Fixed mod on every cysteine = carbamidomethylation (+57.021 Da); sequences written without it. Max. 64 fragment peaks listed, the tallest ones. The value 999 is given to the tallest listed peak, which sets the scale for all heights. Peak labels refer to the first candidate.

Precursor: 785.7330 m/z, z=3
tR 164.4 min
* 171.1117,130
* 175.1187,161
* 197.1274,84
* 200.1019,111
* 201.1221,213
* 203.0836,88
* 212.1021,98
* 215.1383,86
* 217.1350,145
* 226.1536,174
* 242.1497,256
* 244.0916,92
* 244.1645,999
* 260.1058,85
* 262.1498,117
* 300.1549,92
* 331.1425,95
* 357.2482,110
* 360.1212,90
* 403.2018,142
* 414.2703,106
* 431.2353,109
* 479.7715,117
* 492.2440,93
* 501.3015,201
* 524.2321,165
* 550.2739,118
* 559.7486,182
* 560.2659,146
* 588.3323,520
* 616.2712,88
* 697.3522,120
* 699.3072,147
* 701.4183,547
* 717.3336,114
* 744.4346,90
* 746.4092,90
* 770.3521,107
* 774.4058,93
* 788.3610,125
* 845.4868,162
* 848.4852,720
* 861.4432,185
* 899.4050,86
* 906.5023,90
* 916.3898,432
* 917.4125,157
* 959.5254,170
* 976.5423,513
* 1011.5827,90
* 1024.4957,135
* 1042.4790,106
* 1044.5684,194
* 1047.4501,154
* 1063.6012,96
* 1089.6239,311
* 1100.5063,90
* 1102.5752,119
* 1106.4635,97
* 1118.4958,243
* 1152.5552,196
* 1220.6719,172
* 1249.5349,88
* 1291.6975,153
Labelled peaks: y1 (175.12) | y4 (431.24) | y7 (774.41) | y8 (861.44) | y9 (1024.50) | y11 (1152.56)
Top hit: LAIQEALSMM[Oxidation]VGAYSTLEGAQR (0.50) or LAIQEALSM[Oxidation]MVGAYSTLEGAQR (0.40)
The peaks do not settle the modification site.
Organism: Mus musculus; Neutral mass: 2354.177 Da

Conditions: This sample is of Mus musculus origin. Experimental condition: treatment: proximity labeling with Lamp1 bait. The proteins were cleaved with trypsin. The peptide ions were fragmented by HCD; the mass spectrometer was Q Exactive.